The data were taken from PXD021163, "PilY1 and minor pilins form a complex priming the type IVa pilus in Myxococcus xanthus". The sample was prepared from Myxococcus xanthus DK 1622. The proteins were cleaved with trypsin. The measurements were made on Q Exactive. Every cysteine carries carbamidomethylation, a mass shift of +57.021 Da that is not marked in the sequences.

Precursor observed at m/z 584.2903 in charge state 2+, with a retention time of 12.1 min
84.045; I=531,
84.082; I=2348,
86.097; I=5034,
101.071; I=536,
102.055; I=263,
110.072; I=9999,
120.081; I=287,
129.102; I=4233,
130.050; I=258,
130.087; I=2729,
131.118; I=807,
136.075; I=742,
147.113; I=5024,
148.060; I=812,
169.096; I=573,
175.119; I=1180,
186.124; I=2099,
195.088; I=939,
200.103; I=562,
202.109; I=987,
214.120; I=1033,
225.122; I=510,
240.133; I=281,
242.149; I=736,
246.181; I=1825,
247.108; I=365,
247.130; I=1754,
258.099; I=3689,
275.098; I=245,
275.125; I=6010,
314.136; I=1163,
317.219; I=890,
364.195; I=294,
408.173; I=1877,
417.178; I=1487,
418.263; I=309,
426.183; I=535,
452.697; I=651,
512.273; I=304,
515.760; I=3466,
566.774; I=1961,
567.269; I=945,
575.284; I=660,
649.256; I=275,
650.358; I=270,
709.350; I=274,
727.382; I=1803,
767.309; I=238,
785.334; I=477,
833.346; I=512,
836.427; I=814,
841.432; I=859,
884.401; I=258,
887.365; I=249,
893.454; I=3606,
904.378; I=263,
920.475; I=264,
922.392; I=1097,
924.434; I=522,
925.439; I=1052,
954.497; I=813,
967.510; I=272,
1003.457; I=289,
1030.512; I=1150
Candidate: HHGWMTTAVK
P(correct): 0.99
Chemical formula: C52H78N16O13S; Monoisotopic mass: 1166.5655 Da; Intensity explained: 61%; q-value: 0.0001; From protein: DUF2760 domain-containing protein (MXAN_5321, Q1D1K2); Organism: Myxococcus xanthus; Neutral mass: 1166.566 Da; Residues the ladder does not order: none
Ions assigned: {"y1": 147.11, "y2": 246.18, "y3": 317.22, "y4": 418.26, "y6": 650.36, "y7": 836.43, "y8": 893.45, "y9": 1030.51, "y9++": 515.76, "b2": 275.13, "b5": 649.26, "b7++": 426.18, "b8": 922.39, "y1-H2O": 129.10, "y1-NH3": 130.09, "b3-H2O": 314.14, "b7-H2O": 833.35, "b7-H2O++": 417.18, "b8-H2O": 904.38, "b8-H2O++": 452.70, "b9-H2O": 1003.46, "a2": 247.13, "precursor-H2O++": 575.28, "int. HG": 195.09, "immonium K-NH3": 84.08, "immonium H": 110.07}